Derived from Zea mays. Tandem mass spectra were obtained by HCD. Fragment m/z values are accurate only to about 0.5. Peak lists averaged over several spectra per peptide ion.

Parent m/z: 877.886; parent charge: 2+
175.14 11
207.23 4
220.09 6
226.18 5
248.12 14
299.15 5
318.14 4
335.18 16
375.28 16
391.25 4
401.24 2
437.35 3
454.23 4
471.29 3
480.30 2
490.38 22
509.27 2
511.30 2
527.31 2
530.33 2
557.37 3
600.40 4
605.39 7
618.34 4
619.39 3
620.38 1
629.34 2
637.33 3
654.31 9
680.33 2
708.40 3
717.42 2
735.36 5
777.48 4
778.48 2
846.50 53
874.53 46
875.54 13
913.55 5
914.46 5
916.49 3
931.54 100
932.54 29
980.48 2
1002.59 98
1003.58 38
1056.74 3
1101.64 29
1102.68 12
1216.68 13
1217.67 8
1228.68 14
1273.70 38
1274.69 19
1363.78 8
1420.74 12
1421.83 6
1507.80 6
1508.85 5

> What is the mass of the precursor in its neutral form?
Result 1753.757 Da; calc: (m/z − 1.00728) × 2.

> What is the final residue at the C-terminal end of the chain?
Arginine, written R.

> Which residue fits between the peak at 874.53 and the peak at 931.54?
The spacing of 57.01 matches glycine (G), whose residue mass is 57.02.

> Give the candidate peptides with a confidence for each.
C(+57.02)SSFGDVAGPATDDVTR
Certainty: 99%

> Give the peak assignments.
y1 = 175.14; y3 = 375.28; y4 = 490.38; y5 = 605.39; y7 = 777.48; y8 = 874.53; y9 = 931.54; y10 = 1002.59; y11 = 1101.64; y12 = 1216.68; y13 = 1273.70; y14 = 1420.74; y15 = 1507.80; b2 = 248.12; b3 = 335.18; b6 = 654.31; y9-H2O = 913.55; b3-NH3 = 318.14; b7-H2O = 735.36; a2 = 220.09; a4 = 454.23; a5 = 511.30; y7 M+1 = 778.48; y8 M+1 = 875.54; y9 M+1 = 932.54; y10 M+1 = 1003.58; y11 M+1 = 1102.68; y12 M+1 = 1217.67; y13 M+1 = 1274.69; y14 M+1 = 1421.83; y15 M+1 = 1508.85

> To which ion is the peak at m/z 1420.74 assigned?
The signal at m/z 1420.74 corresponds to y14, namely the last 14 residues (FGDVAGPATDDVTR), charge 1+.